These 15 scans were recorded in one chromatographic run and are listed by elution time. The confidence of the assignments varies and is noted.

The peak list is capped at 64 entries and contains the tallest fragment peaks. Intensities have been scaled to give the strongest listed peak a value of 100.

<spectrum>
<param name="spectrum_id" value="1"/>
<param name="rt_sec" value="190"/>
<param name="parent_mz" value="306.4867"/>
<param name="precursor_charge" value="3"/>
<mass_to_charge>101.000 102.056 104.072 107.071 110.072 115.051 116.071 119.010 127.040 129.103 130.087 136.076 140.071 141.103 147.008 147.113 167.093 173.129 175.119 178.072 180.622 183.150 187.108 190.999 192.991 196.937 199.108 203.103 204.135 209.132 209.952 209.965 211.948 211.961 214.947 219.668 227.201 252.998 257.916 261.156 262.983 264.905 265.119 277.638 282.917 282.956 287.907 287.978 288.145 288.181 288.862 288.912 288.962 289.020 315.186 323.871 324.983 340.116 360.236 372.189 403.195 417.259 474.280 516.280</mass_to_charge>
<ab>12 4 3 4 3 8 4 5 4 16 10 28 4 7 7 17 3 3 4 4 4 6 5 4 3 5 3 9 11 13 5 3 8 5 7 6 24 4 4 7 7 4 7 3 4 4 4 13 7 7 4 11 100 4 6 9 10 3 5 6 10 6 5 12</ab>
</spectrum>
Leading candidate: NDDVGK[GG]R (weak, 40%); or EENRAGNK (very weak, 15%); or other (weak, 45%)
The fragments do not clearly separate these candidates.
Ions assigned (top candidate): 175.119 is y(1) | 209.132 is y(2)(2+) | 417.259 is y(2) | 474.280 is y(3)

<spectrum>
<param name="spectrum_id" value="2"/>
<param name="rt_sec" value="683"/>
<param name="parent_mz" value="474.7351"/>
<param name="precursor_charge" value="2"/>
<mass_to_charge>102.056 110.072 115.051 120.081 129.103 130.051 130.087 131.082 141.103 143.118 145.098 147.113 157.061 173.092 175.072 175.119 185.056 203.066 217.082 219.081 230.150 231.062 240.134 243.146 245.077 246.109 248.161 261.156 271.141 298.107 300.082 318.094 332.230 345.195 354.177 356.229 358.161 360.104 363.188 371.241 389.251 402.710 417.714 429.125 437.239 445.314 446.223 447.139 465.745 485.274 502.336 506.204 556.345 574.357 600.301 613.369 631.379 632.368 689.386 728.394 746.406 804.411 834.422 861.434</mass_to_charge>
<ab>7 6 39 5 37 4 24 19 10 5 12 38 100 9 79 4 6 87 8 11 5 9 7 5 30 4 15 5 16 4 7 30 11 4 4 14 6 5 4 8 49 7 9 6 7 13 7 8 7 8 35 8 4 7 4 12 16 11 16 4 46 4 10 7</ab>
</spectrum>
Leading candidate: SDDELK[GG]K (very strong, 99%)
Ions assigned: 102.056 is E immonium | 129.103 is y(1)-H2O | 130.087 is y(1)-NH3 | 147.113 is y(1) | 175.072 is a(2) | 185.056 is b(2)-H2O | 203.066 is b(2) | 217.082 is internal-DE-CO | 231.062 is internal-DD | 245.077 is internal-DE | 300.082 is b(3)-H2O | 318.094 is b(3) | 356.229 is internal-LK[GG] | 358.161 is internal-DEL | 360.104 is internal-DDE | 371.241 is y(2)-H2O | 389.251 is y(2) | 429.125 is b(4)-H2O | 447.139 is b(4) | 485.274 is internal-ELK[GG] | 502.336 is y(3) | 600.301 is internal-DELK[GG] | 613.369 is y(4)-H2O | 631.379 is y(4) | 728.394 is y(5)-H2O | 746.406 is y(5) | 861.434 is y(6)

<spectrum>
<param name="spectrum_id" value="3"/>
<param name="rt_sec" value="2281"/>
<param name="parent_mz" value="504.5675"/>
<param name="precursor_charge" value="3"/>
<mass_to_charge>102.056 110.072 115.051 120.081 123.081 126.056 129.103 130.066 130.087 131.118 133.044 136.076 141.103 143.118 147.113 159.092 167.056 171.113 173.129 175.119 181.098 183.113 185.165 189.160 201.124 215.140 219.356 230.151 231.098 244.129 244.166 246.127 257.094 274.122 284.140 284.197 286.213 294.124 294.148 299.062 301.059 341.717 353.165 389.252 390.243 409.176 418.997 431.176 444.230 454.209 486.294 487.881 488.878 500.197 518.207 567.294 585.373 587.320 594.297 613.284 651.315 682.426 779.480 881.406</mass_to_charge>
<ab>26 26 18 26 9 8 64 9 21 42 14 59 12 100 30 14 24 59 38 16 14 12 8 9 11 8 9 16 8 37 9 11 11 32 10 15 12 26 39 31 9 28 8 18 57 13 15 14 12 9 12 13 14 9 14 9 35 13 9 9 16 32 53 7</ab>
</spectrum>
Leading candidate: M[Oxidation]PWSITEK[GG]DM[Oxidation]K (strong, 90%)
Ions assigned: 102.056 is E immonium | 129.103 is y(1)-H2O | 130.087 is y(1)-NH3 | 147.113 is y(1) | 159.092 is W immonium | 181.098 is b(2)-CH4SO | 230.151 is y(2)-CH4SO | 294.148 is y(2) | 409.176 is y(3) | 431.176 is b(3) | 454.209 is b(4)-CH4SO | 500.197 is b(4)-H2O | 518.207 is b(4) | 567.294 is b(5)-CH4SO | 587.320 is y(4)-CH4SO | 613.284 is b(5)-H2O | 651.315 is y(4) | 881.406 is y(6)

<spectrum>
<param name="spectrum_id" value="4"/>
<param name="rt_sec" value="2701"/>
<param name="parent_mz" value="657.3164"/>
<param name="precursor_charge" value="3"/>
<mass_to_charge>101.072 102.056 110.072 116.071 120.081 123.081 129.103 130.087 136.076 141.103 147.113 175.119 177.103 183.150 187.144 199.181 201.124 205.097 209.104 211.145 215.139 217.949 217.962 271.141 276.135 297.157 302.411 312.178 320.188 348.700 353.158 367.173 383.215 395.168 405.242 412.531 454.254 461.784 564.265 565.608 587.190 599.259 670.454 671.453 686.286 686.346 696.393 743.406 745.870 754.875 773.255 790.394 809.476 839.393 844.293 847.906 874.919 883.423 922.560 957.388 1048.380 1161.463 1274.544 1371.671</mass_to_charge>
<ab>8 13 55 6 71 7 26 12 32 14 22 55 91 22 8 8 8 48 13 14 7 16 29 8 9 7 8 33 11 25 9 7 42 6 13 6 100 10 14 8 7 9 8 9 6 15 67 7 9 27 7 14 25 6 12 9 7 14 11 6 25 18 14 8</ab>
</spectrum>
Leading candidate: GFADAHSC[Carbamidomethyl]SDLLK[GG]AAHR (very strong, 99%)
Ions assigned: 110.072 is H immonium | 120.081 is F immonium | 175.119 is y(1) | 177.103 is a(2) | 205.097 is b(2) | 209.104 is internal-AH | 276.135 is b(3) | 312.178 is y(2) | 348.700 is y(5)(2+) | 383.215 is y(3) | 395.168 is internal-ADAH | 405.242 is y(6)(2+) | 454.254 is y(4) | 461.784 is y(7)(2+) | 565.608 is y(14)(3+) | 599.259 is b(6) | 686.286 is b(7) | 686.346 is y(11)(2+) | 696.393 is y(5) | 745.870 is y(12)-H2O(2+) | 754.875 is y(12)(2+) | 790.394 is y(13)(2+) | 809.476 is y(6) | 839.393 is y(14)-NH3(2+) | 847.906 is y(14)(2+) | 874.919 is y(15)-NH3(2+) | 883.423 is y(15)(2+) | 922.560 is y(7) | 1048.380 is b(10) | 1161.463 is b(11) | 1274.544 is b(12) | 1371.671 is y(11)

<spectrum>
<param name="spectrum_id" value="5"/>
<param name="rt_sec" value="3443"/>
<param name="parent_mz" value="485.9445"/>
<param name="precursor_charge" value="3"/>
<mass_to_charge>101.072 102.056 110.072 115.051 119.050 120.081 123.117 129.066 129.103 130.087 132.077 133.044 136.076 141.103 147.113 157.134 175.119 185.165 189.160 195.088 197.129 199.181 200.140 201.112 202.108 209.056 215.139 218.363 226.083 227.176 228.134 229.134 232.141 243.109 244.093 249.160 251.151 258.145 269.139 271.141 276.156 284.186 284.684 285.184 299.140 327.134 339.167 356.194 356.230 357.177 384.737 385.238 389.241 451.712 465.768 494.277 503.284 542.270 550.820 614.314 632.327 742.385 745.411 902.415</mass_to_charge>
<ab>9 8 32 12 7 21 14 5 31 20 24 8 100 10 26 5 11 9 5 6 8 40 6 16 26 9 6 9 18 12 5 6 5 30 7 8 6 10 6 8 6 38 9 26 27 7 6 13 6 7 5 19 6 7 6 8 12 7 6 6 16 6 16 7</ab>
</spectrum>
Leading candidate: NQIIK[GG]LENLEK (very strong, 99%)
Ions assigned: 101.072 is Q immonium | 102.056 is E immonium | 129.103 is y(1)-H2O | 130.087 is y(1)-NH3 | 147.113 is y(1) | 226.083 is b(2)-NH3 | 243.109 is b(2) | 258.145 is y(2)-H2O | 276.156 is y(2) | 339.167 is b(3)-NH3 | 356.194 is b(3) | 357.177 is internal-LEN | 389.241 is y(3) | 494.277 is y(7)(2+) | 503.284 is y(4) | 550.820 is y(8)(2+) | 614.314 is y(5)-H2O | 632.327 is y(5) | 745.411 is y(6)

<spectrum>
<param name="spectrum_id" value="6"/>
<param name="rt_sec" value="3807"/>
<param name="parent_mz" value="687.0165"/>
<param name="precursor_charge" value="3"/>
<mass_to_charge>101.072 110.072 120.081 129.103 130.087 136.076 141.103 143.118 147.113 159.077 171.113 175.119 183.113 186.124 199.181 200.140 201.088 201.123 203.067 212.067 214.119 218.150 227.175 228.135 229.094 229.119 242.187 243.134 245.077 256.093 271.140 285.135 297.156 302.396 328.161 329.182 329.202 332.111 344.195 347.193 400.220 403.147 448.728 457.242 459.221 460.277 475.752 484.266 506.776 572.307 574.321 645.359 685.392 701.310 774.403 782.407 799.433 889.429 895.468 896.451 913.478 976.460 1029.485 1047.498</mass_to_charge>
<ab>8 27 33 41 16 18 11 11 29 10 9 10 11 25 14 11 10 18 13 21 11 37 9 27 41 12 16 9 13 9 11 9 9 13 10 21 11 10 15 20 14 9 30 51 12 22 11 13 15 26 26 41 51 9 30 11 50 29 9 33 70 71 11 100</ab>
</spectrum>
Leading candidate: TK[GG]DLLNNVASDEANLEAK (very strong, 99%)
Ions assigned: 129.103 is y(1)-H2O | 130.087 is y(1)-NH3 | 143.118 is internal-VA-CO | 147.113 is y(1) | 159.077 is internal-AS | 171.113 is internal-VA | 186.124 is internal-NV-CO | 199.181 is internal-LL-CO | 200.140 is y(2)-H2O | 201.088 is internal-EA | 201.123 is y(2)-NH3 | 203.067 is internal-SD | 214.119 is internal-NV | 218.150 is y(2) | 227.175 is internal-LL | 228.135 is internal-LN | 229.094 is internal-NN | 229.119 is internal-DL | 243.134 is internal-LE | 245.077 is internal-DE | 328.161 is internal-NNV | 329.182 is y(3)-H2O | 332.111 is internal-SDE | 344.195 is b(2) | 347.193 is y(3) | 400.220 is b(6)(2+) | 403.147 is internal-ASDE | 448.728 is b(7)-NH3(2+) | 457.242 is b(7)(2+) | 459.221 is b(3) | 460.277 is y(4) | 506.776 is b(8)(2+) | 572.307 is b(4) | 574.321 is y(5) | 645.359 is y(6) | 685.392 is b(5) | 774.403 is y(7) | 782.407 is b(6)-NH3 | 799.433 is b(6) | 889.429 is y(8) | 895.468 is b(7)-H2O | 896.451 is b(7)-NH3 | 913.478 is b(7) | 976.460 is y(9) | 1029.485 is y(10)-H2O | 1047.498 is y(10)

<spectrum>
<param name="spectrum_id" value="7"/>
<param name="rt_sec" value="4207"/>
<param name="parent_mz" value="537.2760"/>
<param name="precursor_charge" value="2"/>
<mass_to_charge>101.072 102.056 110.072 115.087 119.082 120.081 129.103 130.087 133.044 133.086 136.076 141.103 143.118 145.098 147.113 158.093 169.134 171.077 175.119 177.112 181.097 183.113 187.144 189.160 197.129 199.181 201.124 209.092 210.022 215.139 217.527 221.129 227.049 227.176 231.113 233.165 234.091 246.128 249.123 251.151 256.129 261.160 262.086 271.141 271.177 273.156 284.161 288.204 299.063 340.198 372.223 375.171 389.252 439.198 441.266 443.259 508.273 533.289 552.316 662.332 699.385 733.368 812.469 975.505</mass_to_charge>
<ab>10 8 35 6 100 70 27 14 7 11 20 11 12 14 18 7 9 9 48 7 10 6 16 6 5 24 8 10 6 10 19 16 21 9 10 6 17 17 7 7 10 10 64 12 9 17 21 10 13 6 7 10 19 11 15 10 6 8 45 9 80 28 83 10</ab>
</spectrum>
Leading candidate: TC[Carbamidomethyl]LFYTIR (very strong, 99%)
Ions assigned: 120.081 is F immonium | 133.044 is C(cam) immonium | 136.076 is Y immonium | 158.093 is y(1)-NH3 | 175.119 is y(1) | 187.144 is internal-TI-CO | 197.129 is internal-TI-H2O | 215.139 is internal-TI | 233.165 is internal-LF-CO | 234.091 is a(2) | 261.160 is internal-LF | 262.086 is b(2) | 271.177 is y(2)-NH3 | 288.204 is y(2) | 372.223 is y(3)-NH3 | 375.171 is b(3) | 389.252 is y(3) | 552.316 is y(4) | 699.385 is y(5) | 812.469 is y(6)

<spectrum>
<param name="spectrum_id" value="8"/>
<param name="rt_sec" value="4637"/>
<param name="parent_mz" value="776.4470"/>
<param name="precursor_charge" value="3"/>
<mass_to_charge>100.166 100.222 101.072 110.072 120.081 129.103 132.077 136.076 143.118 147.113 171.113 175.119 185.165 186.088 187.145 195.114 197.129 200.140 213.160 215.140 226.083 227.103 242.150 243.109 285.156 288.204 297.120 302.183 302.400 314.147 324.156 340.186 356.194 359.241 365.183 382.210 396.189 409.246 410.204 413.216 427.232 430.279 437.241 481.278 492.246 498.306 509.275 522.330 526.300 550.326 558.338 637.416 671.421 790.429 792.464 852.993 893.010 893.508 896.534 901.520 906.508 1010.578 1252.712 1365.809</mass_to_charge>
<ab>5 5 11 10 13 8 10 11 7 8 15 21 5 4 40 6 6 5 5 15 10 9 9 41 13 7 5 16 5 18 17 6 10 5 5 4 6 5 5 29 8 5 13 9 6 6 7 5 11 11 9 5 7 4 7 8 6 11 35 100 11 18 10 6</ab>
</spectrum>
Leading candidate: VANQIPPEILK[GG]NPQLQAAIR (very strong, 99%)
Ions assigned: 101.072 is Q immonium | 143.118 is a(2) | 171.113 is b(2) | 175.119 is y(1) | 186.088 is internal-AN | 195.114 is internal-PP | 227.103 is internal-PE | 242.150 is internal-QI | 243.109 is internal-NQ | 285.156 is b(3) | 288.204 is y(2) | 314.147 is internal-ANQ | 324.156 is internal-PPE | 340.186 is internal-PEI | 356.194 is internal-NQI | 359.241 is y(3) | 396.189 is b(4)-NH3 | 413.216 is b(4) | 427.232 is internal-ANQI | 430.279 is y(4) | 437.241 is internal-IPPE | 498.306 is a(5) | 509.275 is b(5)-NH3 | 526.300 is b(5) | 550.326 is internal-PPEIL | 558.338 is y(5) | 671.421 is y(6) | 792.464 is internal-PPEILK[GG] | 852.993 is y(14)(2+) | 893.010 is y(15)-NH3(2+) | 893.508 is y(15)-NH3(2+) 13C | 896.534 is y(8) | 901.520 is y(15)(2+) | 1010.578 is y(9) | 1252.712 is y(10) | 1365.809 is y(11)

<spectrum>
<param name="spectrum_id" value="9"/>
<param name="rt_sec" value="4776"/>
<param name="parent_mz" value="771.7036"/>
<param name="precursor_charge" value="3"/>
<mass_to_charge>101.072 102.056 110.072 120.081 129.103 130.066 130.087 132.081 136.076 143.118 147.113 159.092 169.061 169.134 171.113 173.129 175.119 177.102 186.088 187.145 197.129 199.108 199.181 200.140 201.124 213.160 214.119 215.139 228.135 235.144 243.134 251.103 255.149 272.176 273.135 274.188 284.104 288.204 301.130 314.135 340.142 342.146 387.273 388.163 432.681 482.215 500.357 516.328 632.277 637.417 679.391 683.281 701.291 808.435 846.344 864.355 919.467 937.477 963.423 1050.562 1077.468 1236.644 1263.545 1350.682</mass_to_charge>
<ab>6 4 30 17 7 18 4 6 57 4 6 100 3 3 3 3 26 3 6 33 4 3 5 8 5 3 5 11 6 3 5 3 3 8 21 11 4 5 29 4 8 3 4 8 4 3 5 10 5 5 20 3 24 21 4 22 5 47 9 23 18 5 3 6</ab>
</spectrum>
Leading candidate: HYSPTDYVNWLEEYK[GG]VR (very strong, 99%)
Ions assigned: 102.056 is E immonium | 110.072 is H immonium | 136.076 is Y immonium | 159.092 is W immonium | 171.113 is internal-PT-CO | 175.119 is y(1) | 199.108 is internal-PT | 214.119 is internal-VN | 215.139 is internal-LE-CO | 243.134 is internal-LE | 251.103 is internal-YS | 273.135 is a(2) | 274.188 is y(2) | 301.130 is b(2) | 314.135 is internal-PTD | 342.146 is b(6)-H2O(2+) | 388.163 is b(3) | 432.681 is b(7)(2+) | 482.215 is b(8)(2+) | 516.328 is y(3) | 632.277 is b(10)(2+) | 679.391 is y(4) | 683.281 is b(6)-H2O | 701.291 is b(6) | 808.435 is y(5) | 846.344 is b(7)-H2O | 864.355 is b(7) | 919.467 is y(6)-H2O | 937.477 is y(6) | 963.423 is b(8) | 1050.562 is y(7) | 1077.468 is b(9) | 1236.644 is y(8) | 1263.545 is b(10) | 1350.682 is y(9)

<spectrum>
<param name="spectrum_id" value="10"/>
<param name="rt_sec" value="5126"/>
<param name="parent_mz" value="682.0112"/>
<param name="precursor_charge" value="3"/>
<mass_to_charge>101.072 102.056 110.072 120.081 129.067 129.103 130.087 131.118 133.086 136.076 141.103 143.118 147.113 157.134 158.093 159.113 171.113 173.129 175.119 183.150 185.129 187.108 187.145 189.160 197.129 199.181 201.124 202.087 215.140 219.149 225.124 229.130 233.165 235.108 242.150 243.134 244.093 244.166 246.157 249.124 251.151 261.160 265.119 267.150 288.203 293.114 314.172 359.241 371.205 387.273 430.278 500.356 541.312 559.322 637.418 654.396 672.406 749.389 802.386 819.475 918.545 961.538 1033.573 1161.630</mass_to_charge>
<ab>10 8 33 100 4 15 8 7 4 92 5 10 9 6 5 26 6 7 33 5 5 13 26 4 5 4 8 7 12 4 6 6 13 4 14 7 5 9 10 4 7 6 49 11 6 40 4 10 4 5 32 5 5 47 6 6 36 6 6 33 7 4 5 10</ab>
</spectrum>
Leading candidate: YEFSNK[GG]GADVFLEALAR (very strong, 99%)
Ions assigned: 101.072 is internal-GA-CO | 102.056 is E immonium | 120.081 is F immonium | 129.067 is internal-GA | 136.076 is Y immonium | 157.134 is internal-AL-CO | 158.093 is y(1)-NH3 | 175.119 is y(1) | 185.129 is internal-AL | 215.140 is internal-LE-CO | 225.124 is internal-LE-H2O | 229.130 is y(2)-NH3 | 233.165 is internal-FL-CO | 235.108 is internal-FS | 243.134 is internal-LE | 244.093 is internal-GAD | 246.157 is y(2) | 261.160 is internal-FL | 265.119 is a(2) | 293.114 is b(2) | 314.172 is internal-LEA | 359.241 is y(3) | 371.205 is internal-K[GG]GA | 430.278 is y(4) | 541.312 is y(5)-H2O | 559.322 is y(5) | 654.396 is y(6)-H2O | 672.406 is y(6) | 819.475 is y(7) | 918.545 is y(8) | 1033.573 is y(9) | 1161.630 is y(11)

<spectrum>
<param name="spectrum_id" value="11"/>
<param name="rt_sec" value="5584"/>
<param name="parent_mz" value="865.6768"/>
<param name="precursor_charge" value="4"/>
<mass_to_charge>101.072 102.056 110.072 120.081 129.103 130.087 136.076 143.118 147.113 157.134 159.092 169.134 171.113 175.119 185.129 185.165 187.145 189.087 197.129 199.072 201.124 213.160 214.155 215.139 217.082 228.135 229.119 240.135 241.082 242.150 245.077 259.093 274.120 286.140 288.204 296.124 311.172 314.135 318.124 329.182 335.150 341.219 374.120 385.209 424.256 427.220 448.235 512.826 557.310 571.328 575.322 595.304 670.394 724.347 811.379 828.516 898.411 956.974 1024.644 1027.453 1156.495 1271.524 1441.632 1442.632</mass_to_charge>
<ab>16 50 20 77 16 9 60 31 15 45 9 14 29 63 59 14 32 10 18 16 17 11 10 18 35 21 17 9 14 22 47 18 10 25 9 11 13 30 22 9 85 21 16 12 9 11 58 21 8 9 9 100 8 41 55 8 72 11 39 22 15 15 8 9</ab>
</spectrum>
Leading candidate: LALGSFVEEYNNK[GG]VQLVGLDEESSEFIC[Carbamidomethyl]R (strong, 90%)
Ions assigned: 101.072 is Q immonium | 102.056 is E immonium | 120.081 is F immonium | 136.076 is Y immonium | 143.118 is internal-LG-CO | 157.134 is a(2) | 171.113 is internal-LG | 175.119 is y(1) | 185.129 is b(2) | 185.165 is internal-LV-CO | 189.087 is internal-ES-CO | 199.072 is internal-ES-H2O | 201.124 is internal-VE-CO | 213.160 is internal-LV | 214.155 is internal-QL-CO | 217.082 is internal-ES | 228.135 is internal-VQ | 229.119 is internal-VE | 241.082 is internal-EE-H2O | 242.150 is internal-QL | 245.077 is internal-DE | 259.093 is internal-EE | 286.140 is internal-GLD | 318.124 is y(2)-NH3 | 329.182 is internal-ALGS | 335.150 is y(2) | 341.219 is internal-VQL | 374.120 is internal-DEE | 385.209 is internal-VGLD | 424.256 is b(5)-H2O | 448.235 is y(3) | 571.328 is b(6)-H2O | 595.304 is y(4) | 670.394 is b(7)-H2O | 724.347 is y(5) | 811.379 is y(6) | 898.411 is y(7) | 1027.453 is y(8) | 1156.495 is y(9) | 1271.524 is y(10) | 1441.632 is y(12) | 1442.632 is y(12) 13C

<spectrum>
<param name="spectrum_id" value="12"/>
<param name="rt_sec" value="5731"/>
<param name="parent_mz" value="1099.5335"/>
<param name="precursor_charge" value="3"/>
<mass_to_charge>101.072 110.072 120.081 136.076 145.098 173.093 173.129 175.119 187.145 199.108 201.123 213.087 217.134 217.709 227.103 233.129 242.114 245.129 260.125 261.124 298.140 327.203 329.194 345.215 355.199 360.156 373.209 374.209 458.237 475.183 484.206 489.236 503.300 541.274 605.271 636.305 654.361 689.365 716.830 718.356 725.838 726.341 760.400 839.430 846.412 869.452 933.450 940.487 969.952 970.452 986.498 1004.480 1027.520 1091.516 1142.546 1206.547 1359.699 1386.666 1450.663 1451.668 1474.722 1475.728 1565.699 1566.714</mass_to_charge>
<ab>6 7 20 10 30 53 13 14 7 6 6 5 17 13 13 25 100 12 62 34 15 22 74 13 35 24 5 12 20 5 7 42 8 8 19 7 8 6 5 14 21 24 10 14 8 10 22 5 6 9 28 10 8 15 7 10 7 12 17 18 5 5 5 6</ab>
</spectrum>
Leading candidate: TASLPEAGEK[GG]LFPYLDPFDSASQLM[Oxidation]EPGR (very strong, 99%)
Ions assigned: 101.072 is Q immonium | 120.081 is F immonium | 136.076 is Y immonium | 145.098 is a(2) | 173.093 is b(2) | 173.129 is internal-SL-CO | 175.119 is y(1) | 199.108 is internal-PE-CO | 201.123 is internal-SL | 213.087 is internal-DP | 217.134 is internal-FP-CO | 227.103 is internal-PE | 233.129 is internal-PY-CO | 242.114 is b(3)-H2O | 245.129 is internal-FP | 260.125 is b(3) | 261.124 is internal-PY | 298.140 is internal-PEA | 329.194 is y(3) | 345.215 is a(4) | 355.199 is b(4)-H2O | 360.156 is internal-DPF | 373.209 is b(4) | 374.209 is internal-PYL | 458.237 is y(4) | 475.183 is internal-DPFD | 484.206 is internal-PEAGE | 489.236 is internal-PYLD | 503.300 is internal-K[GG]LF | 541.274 is y(5)-CH4SO | 605.271 is y(5) | 654.361 is y(6)-CH4SO | 716.830 is y(13)-H2O(2+) | 718.356 is y(6) | 725.838 is y(13)(2+) | 726.341 is internal-PEAGEK[GG] | 846.412 is y(7) | 869.452 is y(8)-CH4SO | 933.450 is y(8) | 940.487 is y(9)-CH4SO | 969.952 is y(17)(2+) | 970.452 is y(17)(2+) 13C | 1004.480 is y(9) | 1027.520 is y(10)-CH4SO | 1091.516 is y(10) | 1142.546 is y(11)-CH4SO | 1206.547 is y(11) | 1386.666 is y(13)-CH4SO | 1450.663 is y(13) | 1451.668 is y(13) 13C | 1565.699 is y(14) | 1566.714 is y(14) 13C

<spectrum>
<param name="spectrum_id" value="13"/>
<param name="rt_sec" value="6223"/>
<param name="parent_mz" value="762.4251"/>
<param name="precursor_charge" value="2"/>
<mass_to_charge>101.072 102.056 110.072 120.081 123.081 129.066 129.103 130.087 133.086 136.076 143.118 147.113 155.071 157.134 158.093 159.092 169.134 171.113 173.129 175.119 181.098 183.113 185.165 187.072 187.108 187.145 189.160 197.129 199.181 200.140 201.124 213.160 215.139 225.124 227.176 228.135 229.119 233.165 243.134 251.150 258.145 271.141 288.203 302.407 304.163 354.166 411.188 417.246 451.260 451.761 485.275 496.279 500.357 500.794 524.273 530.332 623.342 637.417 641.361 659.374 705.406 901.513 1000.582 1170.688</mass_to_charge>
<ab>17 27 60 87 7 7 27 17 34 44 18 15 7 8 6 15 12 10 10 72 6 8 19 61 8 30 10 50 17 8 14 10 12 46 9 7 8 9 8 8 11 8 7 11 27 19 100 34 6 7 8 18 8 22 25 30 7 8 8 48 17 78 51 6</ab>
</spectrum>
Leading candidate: [Gln->pyro-Glu]-QIEGLVK[GG]ELLER (very strong, 99%)
Ions assigned: 101.072 is Q immonium | 102.056 is E immonium | 143.118 is internal-GL-CO | 158.093 is y(1)-NH3 | 171.113 is internal-GL | 175.119 is y(1) | 185.165 is internal-LV-CO | 187.072 is internal-EG | 197.129 is a(2) | 199.181 is internal-LL-CO | 213.160 is internal-LV | 215.139 is internal-IE-CO | 225.124 is b(2) | 227.176 is internal-LL | 243.134 is internal-IE | 304.163 is y(2) | 354.166 is b(3) | 411.188 is b(4) | 417.246 is y(3) | 451.260 is y(6)(2+) | 451.761 is y(6)(2+) 13C | 485.275 is internal-K[GG]EL | 496.279 is a(5) | 500.794 is y(7)(2+) | 524.273 is b(5) | 530.332 is y(4) | 623.342 is b(6) | 641.361 is y(5)-H2O | 659.374 is y(5) | 901.513 is y(6) | 1000.582 is y(7) | 1170.688 is y(9)

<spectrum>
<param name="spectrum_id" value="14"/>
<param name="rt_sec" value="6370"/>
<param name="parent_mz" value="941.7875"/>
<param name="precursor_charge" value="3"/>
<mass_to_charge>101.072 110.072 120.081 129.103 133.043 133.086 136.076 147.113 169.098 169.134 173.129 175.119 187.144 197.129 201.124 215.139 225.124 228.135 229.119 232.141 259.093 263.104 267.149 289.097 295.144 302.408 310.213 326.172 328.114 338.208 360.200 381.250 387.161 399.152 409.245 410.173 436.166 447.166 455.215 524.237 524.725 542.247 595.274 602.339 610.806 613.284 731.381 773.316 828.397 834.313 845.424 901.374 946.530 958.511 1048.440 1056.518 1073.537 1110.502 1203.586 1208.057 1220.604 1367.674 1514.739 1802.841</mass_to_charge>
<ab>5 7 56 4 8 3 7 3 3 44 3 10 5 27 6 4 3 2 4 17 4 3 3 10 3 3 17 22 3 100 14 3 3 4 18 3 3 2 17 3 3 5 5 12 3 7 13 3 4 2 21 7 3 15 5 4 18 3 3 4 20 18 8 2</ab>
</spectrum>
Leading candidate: [Gln->pyro-Glu]-QILAPVEESAC[Carbamidomethyl]QFFFDLNEK[GG]QGR (very strong, 99%)
Ions assigned: 101.072 is Q immonium | 120.081 is F immonium | 133.043 is C(cam) immonium | 169.098 is internal-AP | 175.119 is y(1) | 197.129 is a(2) | 201.124 is internal-VE-CO | 225.124 is b(2) | 228.135 is internal-LN | 229.119 is internal-VE | 232.141 is y(2) | 259.093 is internal-EE | 263.104 is internal-FD | 267.149 is internal-FF-CO | 289.097 is internal-C[Carbamidomethyl]Q | 295.144 is internal-FF | 310.213 is a(3) | 326.172 is internal-PVE | 338.208 is b(3) | 360.200 is y(3) | 381.250 is a(4) | 409.245 is b(4) | 410.173 is internal-FFD | 436.166 is internal-C[Carbamidomethyl]QF | 447.166 is internal-SAC[Carbamidomethyl]Q | 455.215 is internal-PVEE | 542.247 is internal-PVEES | 602.339 is y(4) | 610.806 is y(9)(2+) | 613.284 is internal-PVEESA | 731.381 is y(5) | 828.397 is y(6)-NH3 | 845.424 is y(6) | 958.511 is y(7) | 1056.518 is y(8)-NH3 | 1073.537 is y(8) | 1203.586 is y(9)-NH3 | 1208.057 is y(19)(2+) | 1220.604 is y(9) | 1367.674 is y(10) | 1514.739 is y(11) | 1802.841 is y(13)

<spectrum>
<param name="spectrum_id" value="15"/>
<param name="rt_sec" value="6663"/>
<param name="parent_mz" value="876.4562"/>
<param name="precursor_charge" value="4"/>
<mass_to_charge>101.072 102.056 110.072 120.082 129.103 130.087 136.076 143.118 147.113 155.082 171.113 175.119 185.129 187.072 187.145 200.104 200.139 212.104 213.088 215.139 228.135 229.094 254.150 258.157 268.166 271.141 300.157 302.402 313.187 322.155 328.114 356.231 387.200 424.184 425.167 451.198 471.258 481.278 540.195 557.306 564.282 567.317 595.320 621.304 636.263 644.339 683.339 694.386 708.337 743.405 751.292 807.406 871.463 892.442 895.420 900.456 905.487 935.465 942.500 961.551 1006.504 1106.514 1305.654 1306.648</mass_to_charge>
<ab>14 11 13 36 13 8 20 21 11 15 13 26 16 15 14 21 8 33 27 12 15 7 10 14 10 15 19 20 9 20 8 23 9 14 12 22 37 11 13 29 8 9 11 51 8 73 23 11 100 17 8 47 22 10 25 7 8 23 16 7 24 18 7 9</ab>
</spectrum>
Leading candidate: LK[GG]DPDPDPNPGVINNVLATIGELAQVSGLEM[Oxidation]R (very strong, 99%)
Ions assigned: 101.072 is Q immonium | 102.056 is E immonium | 175.119 is y(1) | 254.150 is internal-PGV | 258.157 is y(2)-CH4SO | 300.157 is internal-IGE | 313.187 is internal-LAQ | 322.155 is y(2) | 328.114 is internal-DPD | 356.231 is b(2) | 387.200 is y(3)-CH4SO | 424.184 is internal-PDPN | 425.167 is internal-DPDP | 451.198 is y(3) | 471.258 is b(3) | 481.278 is internal-PGVIN | 557.306 is y(5)-CH4SO | 564.282 is y(4) | 595.320 is internal-PGVINN | 621.304 is y(5) | 636.263 is internal-PDPDPN | 644.339 is y(6)-CH4SO | 683.339 is b(5) | 708.337 is y(6) | 743.405 is y(7)-CH4SO | 807.406 is y(7) | 871.463 is y(8)-CH4SO | 895.420 is b(7) | 900.456 is b(16)(2+) | 935.465 is y(8) | 942.500 is y(9)-CH4SO | 1006.504 is y(9) | 1106.514 is b(9) | 1305.654 is y(12) | 1306.648 is y(12) 13C

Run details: Taxon: Homo sapiens. The study develops a data-independent acquisition workflow for antibody-enriched diGly (ubiquitin remnant) peptides and applies it to TNF signaling and the circadian ubiquitinome in human cell lines. Recorded for this sample: strain: U2OS; material: cells; treatment: MG132 (proteasome inhibitor); dose: 10 µM; time: 4 h; medium: DMEM with 10% fetal bovine serum; extract: diGly (K-ε-GG) antibody enrichment; fraction: pool P2. Protease used: trypsin. Fragmentation: HCD; instrument: Q Exactive.